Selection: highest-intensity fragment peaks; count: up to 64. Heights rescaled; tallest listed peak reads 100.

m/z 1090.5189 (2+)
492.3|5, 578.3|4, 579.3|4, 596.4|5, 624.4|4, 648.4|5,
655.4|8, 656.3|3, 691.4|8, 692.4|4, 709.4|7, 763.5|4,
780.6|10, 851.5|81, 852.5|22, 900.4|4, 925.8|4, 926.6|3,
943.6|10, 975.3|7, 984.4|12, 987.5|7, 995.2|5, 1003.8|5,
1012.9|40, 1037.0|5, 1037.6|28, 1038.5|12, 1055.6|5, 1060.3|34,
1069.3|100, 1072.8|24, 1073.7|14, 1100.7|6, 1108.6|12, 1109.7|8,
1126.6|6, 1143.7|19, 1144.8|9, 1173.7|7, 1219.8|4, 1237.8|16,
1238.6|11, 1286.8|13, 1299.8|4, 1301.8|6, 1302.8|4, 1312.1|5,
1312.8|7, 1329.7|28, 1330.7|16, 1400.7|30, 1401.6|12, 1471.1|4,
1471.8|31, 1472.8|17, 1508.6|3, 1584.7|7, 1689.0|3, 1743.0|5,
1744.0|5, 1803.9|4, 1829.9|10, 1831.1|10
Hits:
1. [+43.0058]-LGHSGTIAYEAWPVYDETK [0.85]
Modifications: carbamylation on the N-terminus
Formula: C99H142N24O32
Theoretical neutral mass: 2179.0222 Da
Error: +0.5 ppm
Intensity explained: 69%
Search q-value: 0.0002
Source protein: Leucine--tRNA ligase (leuS, P36430)
Species: Bacillus subtilis
Fragment annotation:
492.3 y4
655.4 y5
851.5 y7
1037.6 y8
1108.6 y9
1237.8 y10
1400.7 y11
1471.8 y12
1584.7 y13
1743.0 y15
1829.9 y16
984.4 y17^2
1012.9 y18^2
596.4 b6
709.4 b7
780.6 b8
943.6 b9
1072.8 b10
1143.7 b11
1329.7 b12
1689.0 b15
1803.9 b16
1219.8 y10-18
578.3 b6-18
691.4 b7-18
1301.8 a12
656.3 y5 iso1
692.4 b7-18 iso1
852.5 y7 iso1
1038.5 y8 iso1
1073.7 b10 iso1
1109.7 y9 iso1
1144.8 b11 iso1
1238.6 y10 iso1
1330.7 b12 iso1
1401.6 y11 iso1
1472.8 y12 iso1
1744.0 y15 iso1
1831.1 y16 iso1

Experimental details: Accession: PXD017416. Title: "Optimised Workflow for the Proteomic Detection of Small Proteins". Source organism: Bacillus subtilis subsp. subtilis str. 168. Conditions of this sample: strain: 168 trp+; material: cells; extract: Lys-C digest; method: LTQ Orbitrap Elite, CID. Fragmentation | CID. Fragments were measured at unit resolution, so match them within 0.5 m/z.